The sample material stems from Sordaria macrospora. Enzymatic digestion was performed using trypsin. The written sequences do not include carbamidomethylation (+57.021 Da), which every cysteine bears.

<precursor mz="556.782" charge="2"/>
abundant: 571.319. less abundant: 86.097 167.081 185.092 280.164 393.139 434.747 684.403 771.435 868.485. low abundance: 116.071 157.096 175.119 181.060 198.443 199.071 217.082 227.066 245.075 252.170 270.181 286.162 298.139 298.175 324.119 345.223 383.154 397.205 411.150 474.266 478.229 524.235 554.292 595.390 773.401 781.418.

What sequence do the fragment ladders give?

The uncharged mass of the precursor at m/z 556.782 (2+) is 1111.549 Da.

y-ion series, C-terminus onward, starting at 19.018 (water plus a proton):
y1 175.119: +156.101 = R
y3 345.223: +170.104 = tentatively A + V, or G + L/I, order unknown
y4 474.266: +129.043 = E
y5 571.319: +97.053 = P
y6 684.403: +113.084 = L/I
y7 771.435: +87.032 = S
y8 868.485: +97.050 = P
Subtract the last y ion from the whole peptide (MH+): 244.07 = tentatively D + E, or M(+15.99) + P, order unknown

From these steps alone: (244.07 Da)PSLPE(170.104 Da)R. I and L are not distinguished.

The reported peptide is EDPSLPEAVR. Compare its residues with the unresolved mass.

244.07: ED, 244.070 by calculation
170.104: AV, 170.106 by calculation
Peptide mass: 1111.551 Da (calculated).

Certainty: very high
Fragment annotation: 86.097 (L/I immonium); 157.096 (internal-PS-28); 167.081 (internal-PS-18); 175.119 (y1); 185.092 (internal-PS); 217.082 (a2); 227.066 (b2-18); 245.075 (b2); 280.164 (internal-PSL-18); 286.162 (y5(2+)); 298.139 (internal-PEA); 298.175 (internal-PSL); 324.119 (b3-18); 345.223 (y3); 397.205 (internal-PEAV); 411.150 (b4-18); 434.747 (y8(2+)); 474.266 (y4); 524.235 (b5-18); 554.292 (y5-17); 571.319 (y5); 684.403 (y6); 771.435 (y7); 868.485 (y8)